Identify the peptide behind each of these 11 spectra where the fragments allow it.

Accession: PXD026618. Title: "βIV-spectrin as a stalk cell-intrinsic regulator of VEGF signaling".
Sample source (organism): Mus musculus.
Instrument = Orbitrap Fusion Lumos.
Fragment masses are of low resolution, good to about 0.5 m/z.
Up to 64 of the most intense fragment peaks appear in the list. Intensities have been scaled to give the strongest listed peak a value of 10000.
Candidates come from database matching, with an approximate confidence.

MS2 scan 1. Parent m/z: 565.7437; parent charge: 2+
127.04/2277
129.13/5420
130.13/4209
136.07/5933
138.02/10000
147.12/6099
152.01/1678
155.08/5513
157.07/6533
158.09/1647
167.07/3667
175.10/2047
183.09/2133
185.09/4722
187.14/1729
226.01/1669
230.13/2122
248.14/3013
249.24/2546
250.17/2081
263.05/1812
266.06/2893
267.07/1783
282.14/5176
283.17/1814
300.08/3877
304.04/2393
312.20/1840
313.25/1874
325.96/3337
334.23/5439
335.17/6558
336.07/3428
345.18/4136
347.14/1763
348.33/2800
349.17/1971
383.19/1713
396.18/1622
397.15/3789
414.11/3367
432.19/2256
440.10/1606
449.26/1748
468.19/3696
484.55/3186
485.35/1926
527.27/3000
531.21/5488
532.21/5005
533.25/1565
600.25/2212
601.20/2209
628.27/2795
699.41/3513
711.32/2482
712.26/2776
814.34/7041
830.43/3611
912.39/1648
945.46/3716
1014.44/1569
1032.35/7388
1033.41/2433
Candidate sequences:
1. AM[Oxidation]DATLS[Phospho]PTK, probability 95%
Modifications: oxidation on M2 and phosphorylation on S7; Calculated mass: 1129.4726 Da; Matched intensity: 23%; Stretches of unproven order: A1-M2, A4-T5, L6-S7
Matched peaks: 129.13 (y1-H2O) | 147.12 (y1) | 230.13 (y2-H2O) | 248.14 (y2) | 313.25 (y5²⁺) | 334.23 (b3) | 345.18 (y3) | 414.11 (y4-H3PO4) | 527.27 (y5-H3PO4) | 628.27 (y6-H3PO4) | 699.41 (y7-H3PO4) | 814.34 (y8-H3PO4) | 912.39 (y8)

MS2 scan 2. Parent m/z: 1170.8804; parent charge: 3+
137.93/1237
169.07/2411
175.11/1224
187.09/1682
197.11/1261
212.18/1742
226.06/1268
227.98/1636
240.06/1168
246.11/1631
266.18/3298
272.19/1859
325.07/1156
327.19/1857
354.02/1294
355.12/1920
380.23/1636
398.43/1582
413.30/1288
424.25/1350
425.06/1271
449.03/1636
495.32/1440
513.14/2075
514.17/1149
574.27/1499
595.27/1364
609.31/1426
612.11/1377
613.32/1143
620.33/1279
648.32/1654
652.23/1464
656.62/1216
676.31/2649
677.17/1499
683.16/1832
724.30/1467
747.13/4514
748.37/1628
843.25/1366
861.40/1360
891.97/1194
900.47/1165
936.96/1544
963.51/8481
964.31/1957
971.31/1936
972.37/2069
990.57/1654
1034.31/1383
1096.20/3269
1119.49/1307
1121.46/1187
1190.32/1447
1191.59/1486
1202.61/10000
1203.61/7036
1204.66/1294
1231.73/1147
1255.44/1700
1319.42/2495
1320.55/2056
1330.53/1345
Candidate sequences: unassigned

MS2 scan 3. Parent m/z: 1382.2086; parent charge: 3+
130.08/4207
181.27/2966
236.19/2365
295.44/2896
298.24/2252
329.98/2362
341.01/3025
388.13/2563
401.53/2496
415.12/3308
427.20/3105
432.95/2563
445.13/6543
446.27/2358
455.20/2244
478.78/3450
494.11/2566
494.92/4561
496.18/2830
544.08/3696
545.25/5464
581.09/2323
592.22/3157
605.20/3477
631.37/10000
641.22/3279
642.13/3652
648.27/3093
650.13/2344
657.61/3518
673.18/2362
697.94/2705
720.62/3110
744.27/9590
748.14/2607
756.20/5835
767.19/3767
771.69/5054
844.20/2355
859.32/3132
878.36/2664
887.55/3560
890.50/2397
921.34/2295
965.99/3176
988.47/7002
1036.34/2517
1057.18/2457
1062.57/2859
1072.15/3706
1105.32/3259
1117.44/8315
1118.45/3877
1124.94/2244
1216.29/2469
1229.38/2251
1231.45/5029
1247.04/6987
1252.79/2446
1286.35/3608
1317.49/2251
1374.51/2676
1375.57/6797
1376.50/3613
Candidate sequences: no confident match

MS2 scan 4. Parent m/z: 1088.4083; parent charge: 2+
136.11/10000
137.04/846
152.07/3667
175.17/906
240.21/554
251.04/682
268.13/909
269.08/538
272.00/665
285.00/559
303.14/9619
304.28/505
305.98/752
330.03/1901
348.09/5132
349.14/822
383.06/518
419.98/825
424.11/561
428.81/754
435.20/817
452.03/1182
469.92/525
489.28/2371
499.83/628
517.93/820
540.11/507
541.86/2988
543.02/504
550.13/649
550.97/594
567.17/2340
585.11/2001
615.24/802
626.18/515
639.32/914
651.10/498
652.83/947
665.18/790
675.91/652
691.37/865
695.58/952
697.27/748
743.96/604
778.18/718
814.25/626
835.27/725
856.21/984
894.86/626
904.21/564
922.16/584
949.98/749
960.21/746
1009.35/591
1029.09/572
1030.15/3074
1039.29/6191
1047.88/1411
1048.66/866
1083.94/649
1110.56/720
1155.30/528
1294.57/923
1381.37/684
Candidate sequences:
1. [Ammonia-loss]-QRSDDES[Phospho]PSTSSGSSDADQR isolated at M+1, probability 60%
2. [Ammonia-loss]-QRS[Phospho]DDESPSTSSGSSDADQR isolated at M+1, probability 25%
3. [Ammonia-loss]-QRSDDESPS[Phospho]TSSGSSDADQR isolated at M+1, probability 10%
Positional isomers that this scan does not fully resolve.
Matched peaks for the leading candidate: 175.17 (y1) | 240.21 (a2) | 251.04 (b2-NH3) | 268.13 (b2) | 303.14 (y2) | 489.28 (y4) | 567.17 (b5-H2O) | 585.11 (b5) | 691.37 (y6) | 697.27 (b6-NH3) | 835.27 (y8) | 960.21 (b8-H2O) | 1009.35 (y10) | 1039.29 (p-H3PO4²⁺) | 1110.56 (y11) | 1294.57 (y13)

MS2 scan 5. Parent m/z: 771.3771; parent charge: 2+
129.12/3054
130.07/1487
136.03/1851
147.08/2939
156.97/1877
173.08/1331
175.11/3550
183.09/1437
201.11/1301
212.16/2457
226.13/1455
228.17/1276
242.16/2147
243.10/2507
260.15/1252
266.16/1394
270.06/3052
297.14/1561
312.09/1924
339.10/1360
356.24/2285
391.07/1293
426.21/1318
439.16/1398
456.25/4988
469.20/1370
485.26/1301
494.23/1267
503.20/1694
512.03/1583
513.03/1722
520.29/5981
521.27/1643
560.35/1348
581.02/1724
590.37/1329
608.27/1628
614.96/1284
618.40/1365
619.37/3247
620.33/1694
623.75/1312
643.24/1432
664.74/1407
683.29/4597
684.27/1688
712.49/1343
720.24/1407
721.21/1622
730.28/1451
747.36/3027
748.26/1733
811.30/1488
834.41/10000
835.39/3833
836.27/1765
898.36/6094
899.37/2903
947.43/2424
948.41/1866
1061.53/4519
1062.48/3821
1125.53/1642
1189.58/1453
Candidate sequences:
1. SSLQNLSQYPM[Oxidation]TR isolated at M+1, probability 99%
Modifications: oxidation on M11; Calculated mass: 1539.7351 Da; Matched intensity: 31%; Stretches of unproven order: S1-Q4, N5-L6, P10-R13
Matched peaks: 136.03 (immonium Y) | 147.08 (a2) | 156.97 (b2-H2O) | 175.11 (y1 or b2) | 260.15 (a3) | 270.06 (b3-H2O) | 503.20 (y4-NH3) | 520.29 (y4) | 521.27 (y4 13C) | 643.24 (b6) | 683.29 (y5) | 684.27 (y5 13C) | 730.28 (b7) | 811.30 (y6) | 898.36 (y7) | 899.37 (y7 13C) | 1125.53 (y9)

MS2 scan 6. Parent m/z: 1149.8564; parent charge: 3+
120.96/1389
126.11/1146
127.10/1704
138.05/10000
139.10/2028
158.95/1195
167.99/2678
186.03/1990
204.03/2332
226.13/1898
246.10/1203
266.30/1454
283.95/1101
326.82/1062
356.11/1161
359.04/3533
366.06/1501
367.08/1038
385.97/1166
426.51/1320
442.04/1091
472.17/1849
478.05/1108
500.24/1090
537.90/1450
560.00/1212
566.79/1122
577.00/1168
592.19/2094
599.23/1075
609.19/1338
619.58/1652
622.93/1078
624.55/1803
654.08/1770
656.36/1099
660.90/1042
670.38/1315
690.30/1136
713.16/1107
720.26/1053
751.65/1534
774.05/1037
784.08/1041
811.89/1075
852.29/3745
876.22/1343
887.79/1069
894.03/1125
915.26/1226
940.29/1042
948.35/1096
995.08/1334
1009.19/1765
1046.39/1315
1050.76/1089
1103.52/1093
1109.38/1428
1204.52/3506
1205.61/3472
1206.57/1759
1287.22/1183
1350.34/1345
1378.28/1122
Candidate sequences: none found

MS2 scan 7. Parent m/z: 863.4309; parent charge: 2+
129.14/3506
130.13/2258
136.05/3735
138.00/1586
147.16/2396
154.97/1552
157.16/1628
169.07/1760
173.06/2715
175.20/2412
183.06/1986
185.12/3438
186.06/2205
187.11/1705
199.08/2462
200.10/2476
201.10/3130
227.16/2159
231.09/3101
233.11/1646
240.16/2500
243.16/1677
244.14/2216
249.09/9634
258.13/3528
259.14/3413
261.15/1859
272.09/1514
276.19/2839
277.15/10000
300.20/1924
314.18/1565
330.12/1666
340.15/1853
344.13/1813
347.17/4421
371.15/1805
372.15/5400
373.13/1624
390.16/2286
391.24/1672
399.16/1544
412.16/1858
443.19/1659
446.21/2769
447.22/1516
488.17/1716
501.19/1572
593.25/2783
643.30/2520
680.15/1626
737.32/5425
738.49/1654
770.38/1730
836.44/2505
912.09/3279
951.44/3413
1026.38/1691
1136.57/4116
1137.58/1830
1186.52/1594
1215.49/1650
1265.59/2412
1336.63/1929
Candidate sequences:
1. ELM[Oxidation]GFNKSVNEARSK, probability 95%
Modifications: oxidation on M3; Calculated mass: 1724.8516 Da; Matched intensity: 19%; Stretches of unproven order: E1-L2, M3-K7, S8-N10, A12-S14
Matched peaks: 129.14 (y1-H2O) | 147.16 (y1) | 243.16 (b2) | 372.15 (b3-H2O) | 373.13 (b3-H2O 13C) | 390.16 (b3 or y3) | 443.19 (y4-H2O) | 836.44 (b7) | 1136.57 (b10) | 1137.58 (b10 13C) | 1265.59 (b11) | 1336.63 (y12 or b12)

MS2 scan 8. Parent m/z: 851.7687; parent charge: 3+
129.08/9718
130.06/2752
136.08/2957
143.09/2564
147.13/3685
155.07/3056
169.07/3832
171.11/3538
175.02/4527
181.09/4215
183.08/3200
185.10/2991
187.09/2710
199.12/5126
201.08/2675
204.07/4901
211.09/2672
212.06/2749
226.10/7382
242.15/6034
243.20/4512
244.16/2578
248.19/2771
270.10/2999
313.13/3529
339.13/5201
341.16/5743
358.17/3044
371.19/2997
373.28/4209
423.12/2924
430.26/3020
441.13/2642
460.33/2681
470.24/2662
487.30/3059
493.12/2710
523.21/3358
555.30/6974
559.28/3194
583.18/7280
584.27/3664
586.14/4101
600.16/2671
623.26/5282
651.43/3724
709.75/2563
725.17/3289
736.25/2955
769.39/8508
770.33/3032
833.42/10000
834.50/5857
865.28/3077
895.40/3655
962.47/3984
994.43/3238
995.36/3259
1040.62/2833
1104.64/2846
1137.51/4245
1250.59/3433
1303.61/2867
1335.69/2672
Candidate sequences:
1. NKPSQPLQEDLPTAAEPLM[Oxidation]EVTK isolated at M+1, probability 99%
Modifications: oxidation on M19; Calculated mass: 2551.2840 Da; Matched intensity: 29%; Stretches of unproven order: N1-Q5, P6-D10, P12-T13, M19-V21
Matched peaks: 129.08 (y1-H2O) | 147.13 (y1) | 226.10 (b2-NH3) | 248.19 (y2) | 555.30 (b5) | 623.26 (y5) | 725.17 (b13²⁺) | 736.25 (y6) | 833.42 (y7) | 834.50 (y7 13C) | 962.47 (y8) | 1104.64 (y10) | 1137.51 (b10) | 1250.59 (b11)

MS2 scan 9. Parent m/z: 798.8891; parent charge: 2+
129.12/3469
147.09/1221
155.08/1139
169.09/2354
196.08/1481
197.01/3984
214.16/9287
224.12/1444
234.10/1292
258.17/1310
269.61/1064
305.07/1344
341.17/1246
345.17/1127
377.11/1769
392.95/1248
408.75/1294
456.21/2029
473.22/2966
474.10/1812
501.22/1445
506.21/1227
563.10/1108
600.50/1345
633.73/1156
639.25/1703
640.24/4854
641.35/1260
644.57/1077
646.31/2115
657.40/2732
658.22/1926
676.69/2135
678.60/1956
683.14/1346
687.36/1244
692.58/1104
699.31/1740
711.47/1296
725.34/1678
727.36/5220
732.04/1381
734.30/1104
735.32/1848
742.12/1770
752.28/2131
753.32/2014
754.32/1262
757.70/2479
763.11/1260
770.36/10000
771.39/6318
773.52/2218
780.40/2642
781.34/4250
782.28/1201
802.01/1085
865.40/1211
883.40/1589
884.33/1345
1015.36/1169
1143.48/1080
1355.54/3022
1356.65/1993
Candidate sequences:
1. QLTEM[Oxidation]GFPESRASK, probability 98%
Modifications: oxidation on M5; Calculated mass: 1595.7614 Da; Matched intensity: 18%; Stretches of unproven order: Q1-L2, T3-R11
Matched peaks: 129.12 (y1-H2O) | 147.09 (y1) | 214.16 (a2) | 224.12 (b2-H2O) | 234.10 (y2) | 305.07 (y3) | 678.60 (y12²⁺) | 1355.54 (y12) | 1356.65 (y12 13C)

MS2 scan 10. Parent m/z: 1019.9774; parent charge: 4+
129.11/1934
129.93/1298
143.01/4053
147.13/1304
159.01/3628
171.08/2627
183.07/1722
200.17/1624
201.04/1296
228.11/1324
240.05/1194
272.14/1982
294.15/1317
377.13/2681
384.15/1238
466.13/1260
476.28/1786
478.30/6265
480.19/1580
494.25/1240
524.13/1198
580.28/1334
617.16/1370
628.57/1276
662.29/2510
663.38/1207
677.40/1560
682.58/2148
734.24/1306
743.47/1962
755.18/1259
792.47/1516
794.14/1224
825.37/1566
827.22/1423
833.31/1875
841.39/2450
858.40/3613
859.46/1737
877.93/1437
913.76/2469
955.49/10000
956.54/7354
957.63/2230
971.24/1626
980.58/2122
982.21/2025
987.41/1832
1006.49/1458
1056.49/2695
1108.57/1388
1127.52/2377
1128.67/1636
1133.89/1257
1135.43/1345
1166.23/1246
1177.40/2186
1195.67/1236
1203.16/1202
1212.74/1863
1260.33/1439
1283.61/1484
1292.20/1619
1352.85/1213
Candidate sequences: no peptide assigned

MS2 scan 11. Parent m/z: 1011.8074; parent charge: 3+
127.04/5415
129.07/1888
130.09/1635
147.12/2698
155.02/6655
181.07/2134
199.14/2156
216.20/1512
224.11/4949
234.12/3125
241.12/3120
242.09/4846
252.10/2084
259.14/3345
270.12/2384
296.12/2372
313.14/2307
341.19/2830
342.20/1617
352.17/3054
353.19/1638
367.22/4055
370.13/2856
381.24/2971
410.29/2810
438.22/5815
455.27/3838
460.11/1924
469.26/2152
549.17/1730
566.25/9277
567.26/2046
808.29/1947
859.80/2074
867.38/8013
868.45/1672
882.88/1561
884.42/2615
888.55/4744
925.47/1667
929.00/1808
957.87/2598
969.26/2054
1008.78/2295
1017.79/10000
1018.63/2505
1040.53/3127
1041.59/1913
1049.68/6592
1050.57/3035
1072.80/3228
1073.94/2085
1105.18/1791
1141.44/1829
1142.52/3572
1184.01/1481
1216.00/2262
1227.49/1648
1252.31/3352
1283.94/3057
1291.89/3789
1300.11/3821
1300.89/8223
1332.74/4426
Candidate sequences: unassigned